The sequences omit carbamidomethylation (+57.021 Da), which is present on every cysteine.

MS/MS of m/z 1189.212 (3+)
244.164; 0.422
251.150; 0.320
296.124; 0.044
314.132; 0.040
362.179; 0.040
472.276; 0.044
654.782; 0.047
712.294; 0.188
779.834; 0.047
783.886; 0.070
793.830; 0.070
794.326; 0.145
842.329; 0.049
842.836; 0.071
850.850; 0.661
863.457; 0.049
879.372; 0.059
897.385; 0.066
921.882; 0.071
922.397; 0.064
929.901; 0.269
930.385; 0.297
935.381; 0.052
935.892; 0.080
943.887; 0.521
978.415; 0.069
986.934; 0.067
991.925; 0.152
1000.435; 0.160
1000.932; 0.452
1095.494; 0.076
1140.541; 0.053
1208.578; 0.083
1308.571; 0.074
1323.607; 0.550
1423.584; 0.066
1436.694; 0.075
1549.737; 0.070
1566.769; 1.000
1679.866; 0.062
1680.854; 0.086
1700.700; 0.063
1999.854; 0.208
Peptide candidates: {"HIEMGTSSHNDVDYNWLPSEIYNEYVLDPK": "good"}
Formula: C159H229N39O53S
Theoretical neutral mass: 3564.6144 Da
Cleavages seen: 11 of 29
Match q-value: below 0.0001
Protein match: Translocon-associated protein subunit alpha (NEZAVI_LOCUS8475, A0A9P0HBJ6)
Position in protein: 238-267
Species: Nezara viridula
Neutral mass: 3564.614 Da
Residues the ladder does not order: H1-I2, E3-V12, P18-I21, Y22-N23, E24-V26, L27-D28, P29-K30
Matched peaks: 244.164 -> y2, 251.150 -> b2, 296.124 -> PSE-H2O internal, 314.132 -> PSE internal, 362.179 -> b3-H2O, 472.276 -> y4, 654.782 -> b12^2, 712.294 -> b13^2, 783.886 -> y13^2, 793.830 -> b14^2, 842.329 -> b15-NH3^2, 842.836 -> b15-NH3^2 M+1, 850.850 -> b15^2, 863.457 -> y7, 935.381 -> b16-NH3^2, 943.887 -> b16^2, 991.925 -> b17-NH3^2, 1000.435 -> b17^2, 1140.541 -> y9, 1308.571 -> b12, 1423.584 -> b13, 1549.737 -> y13-NH3, 1566.769 -> y13, 1679.866 -> y14, 1700.700 -> b15, 1999.854 -> b17

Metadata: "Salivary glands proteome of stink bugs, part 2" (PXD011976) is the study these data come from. Biological source: Nezara viridula. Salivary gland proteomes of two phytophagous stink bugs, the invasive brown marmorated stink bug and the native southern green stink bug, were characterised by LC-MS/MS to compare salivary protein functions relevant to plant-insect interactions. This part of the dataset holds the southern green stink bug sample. Conditions of this sample: material: salivary glands; sex and stage: mature female; extract: soluble protein extract, trypsin digest. Digestion of the proteins employed trypsin. The peptides were measured on Q Exactive Plus.